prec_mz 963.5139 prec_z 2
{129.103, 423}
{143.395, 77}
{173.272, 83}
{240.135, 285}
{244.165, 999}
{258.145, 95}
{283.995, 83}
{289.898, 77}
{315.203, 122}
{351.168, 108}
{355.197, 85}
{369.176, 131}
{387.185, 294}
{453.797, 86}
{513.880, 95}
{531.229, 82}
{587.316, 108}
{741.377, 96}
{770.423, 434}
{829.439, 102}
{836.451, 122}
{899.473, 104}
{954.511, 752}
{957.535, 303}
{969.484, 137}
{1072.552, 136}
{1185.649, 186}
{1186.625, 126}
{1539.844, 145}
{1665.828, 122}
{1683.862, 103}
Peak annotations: 244.165 is y2; 315.203 is y3; 587.316 is y6; 829.439 is y8; 957.535 is y9; 1072.552 is y10; 1185.649 is y11; 1539.844 is y14; 770.423 is y14^2; 258.145 is b2; 387.185 is b3; 741.377 is b6; 969.484 is b8; 129.103 is y1-18; 240.135 is b2-18; 369.176 is b3-18; 836.451 is b7-18; 1665.828 is b15-17; 954.511 is precursor-18^2; 355.197 is internal-KEP
Suggested sequence: EKEPEKLDKLENSAAPK 99%
PTMs: none
Molecular formula: C83H140N22O30
Calculated monoisotopic mass: 1925.0106 Da
Protein's organism: Homo sapiens
Observed mass: 1925.013 Da

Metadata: The sample derives from Homo sapiens. Recorded for this sample: material: cell line; strain: PEO1. The enzyme used for digestion was trypsin. Ions fragmented via HCD.